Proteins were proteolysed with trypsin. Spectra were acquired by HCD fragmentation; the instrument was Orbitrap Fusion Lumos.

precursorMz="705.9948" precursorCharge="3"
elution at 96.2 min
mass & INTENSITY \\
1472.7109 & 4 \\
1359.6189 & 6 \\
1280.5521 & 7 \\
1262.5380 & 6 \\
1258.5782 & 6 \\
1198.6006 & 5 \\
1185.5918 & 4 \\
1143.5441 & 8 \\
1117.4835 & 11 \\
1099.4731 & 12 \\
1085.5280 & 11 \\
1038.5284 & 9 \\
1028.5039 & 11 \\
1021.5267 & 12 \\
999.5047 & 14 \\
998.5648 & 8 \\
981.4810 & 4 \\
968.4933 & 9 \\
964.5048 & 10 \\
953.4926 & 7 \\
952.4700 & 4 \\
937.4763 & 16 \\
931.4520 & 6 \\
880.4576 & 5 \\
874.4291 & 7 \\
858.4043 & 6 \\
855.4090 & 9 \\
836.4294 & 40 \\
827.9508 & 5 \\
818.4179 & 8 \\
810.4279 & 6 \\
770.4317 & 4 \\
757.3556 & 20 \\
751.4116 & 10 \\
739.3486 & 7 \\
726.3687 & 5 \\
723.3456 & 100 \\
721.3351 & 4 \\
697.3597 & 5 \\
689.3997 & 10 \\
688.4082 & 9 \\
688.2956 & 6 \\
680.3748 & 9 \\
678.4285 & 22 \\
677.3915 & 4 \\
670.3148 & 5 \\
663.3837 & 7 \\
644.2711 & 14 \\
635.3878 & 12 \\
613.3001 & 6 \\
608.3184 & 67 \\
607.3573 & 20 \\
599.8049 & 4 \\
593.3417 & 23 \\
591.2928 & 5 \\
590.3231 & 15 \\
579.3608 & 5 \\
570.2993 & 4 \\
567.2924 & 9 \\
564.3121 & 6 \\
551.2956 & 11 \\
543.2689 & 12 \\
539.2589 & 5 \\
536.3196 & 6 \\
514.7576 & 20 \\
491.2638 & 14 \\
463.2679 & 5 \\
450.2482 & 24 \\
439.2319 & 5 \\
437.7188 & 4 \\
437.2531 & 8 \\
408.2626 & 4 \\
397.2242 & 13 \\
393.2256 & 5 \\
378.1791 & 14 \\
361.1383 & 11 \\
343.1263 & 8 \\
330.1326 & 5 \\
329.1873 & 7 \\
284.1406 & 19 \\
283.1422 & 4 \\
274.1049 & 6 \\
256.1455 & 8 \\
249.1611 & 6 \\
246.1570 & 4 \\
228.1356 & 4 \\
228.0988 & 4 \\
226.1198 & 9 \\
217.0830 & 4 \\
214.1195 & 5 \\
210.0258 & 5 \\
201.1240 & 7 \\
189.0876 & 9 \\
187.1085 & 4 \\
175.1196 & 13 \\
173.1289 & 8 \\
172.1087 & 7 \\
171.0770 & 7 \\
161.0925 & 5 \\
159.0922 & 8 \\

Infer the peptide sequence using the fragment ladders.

Precursor: m/z 705.9948; charge: 3+; neutral mass: 2114.963 Da.

The y-ion series, read from the C-terminus, with a start of 19.018 (water plus a proton):
y1 175.1196: +156.1018 = R
y2 246.1570: +71.0374 = A
y3 393.2256: +147.0686 = F
y4 450.2482: +57.0226 = G
y5 551.2956: +101.0474 = T
y6 608.3184: +57.0228 = G
y7 723.3456: +115.0272 = D
y8 836.4294: +113.0838 = L/I
y ion 1143.5441: +307.1147 = perhaps C(+57.02) + F (order unknown)
y ion 1258.5782: +115.0341 = D
y ion 1359.6189: +101.0407 = T
y ion 1472.7109: +113.0920 = L/I
Whole peptide (MH+) minus the last y ion: 643.26 = an unresolved gap

b fragments, read from the N-terminus, starting with one proton (1.007):
b2 189.0876: +188.0803 = perhaps G + M, or S + T (order unknown)
b4 361.1383: +172.0507 = perhaps D + G (order unknown)
b6 644.2711: +283.1328 = perhaps P + W (order unknown)
b7 757.3556: +113.0845 = L/I
b8 858.4043: +101.0487 = T
b ion 1117.4835: +259.0792 = perhaps C(+57.02) + V, or M + Q (order unknown)
b ion 1280.5521: +163.0686 = Y

Joining the ladders at b 1117.4835 and y 1143.5441: 144.05 = perhaps G + S (order unknown)

These singly charged ions give only part of the sequence: [188.0803 Da][172.0507 Da][283.1328 Da]LTD[144.05 Da]YLDGTGFAR. L stands for leucine or isoleucine, which have the same mass.

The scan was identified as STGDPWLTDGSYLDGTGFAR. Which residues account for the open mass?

ST weighs 188.080, for the gap of 188.0803.
GD weighs 172.048, for the gap of 172.0507.
PW weighs 283.132, for the gap of 283.1328.
GS weighs 144.053, for the gap of 144.05.
Calculated mass 2114.955 Da; observed 2114.963 Da.

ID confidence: 99%
Identified fragments: 159.0922 W immonium | 161.0925 a(2) | 171.0770 b(2)-H2O | 175.1196 y(1) | 189.0876 b(2) | 217.0830 int(TD) | 228.0988 b(3)-H2O | 246.1570 y(2) | 256.1455 int(PW-CO) | 274.1049 int(TGD) | 284.1406 int(PW) | 343.1263 b(4)-H2O | 361.1383 b(4) | 393.2256 y(3) | 397.2242 int(PWL) | 450.2482 y(4) | 551.2956 y(5) | 591.2928 y(6)-NH3 | 608.3184 y(6) | 613.3001 int(PWLTD) | 644.2711 b(6) | 723.3456 y(7) | 739.3486 b(7)-H2O | 757.3556 b(7) | 818.4179 y(8)-H2O | 836.4294 y(8) | 858.4043 b(8) | 981.4810 y(9)-H2O | 1099.4731 b(11)-H2O | 1117.4835 b(11) | 1143.5441 y(11) | 1258.5782 y(12) | 1262.5380 b(12)-H2O | 1280.5521 b(12) | 1359.6189 y(13) | 1472.7109 y(14)
Further peaks fit a co-eluting peptide: SLQWMAGGTFTGEALQYTR (3+, m/z 706.34): 201.1240 b(2) | 439.2319 y(3) | 567.2924 y(4) | 680.3748 y(5) | 751.4116 y(6) | 880.4576 y(7) | 937.4763 y(8) | 1038.5284 y(9) | 1185.5918 y(10)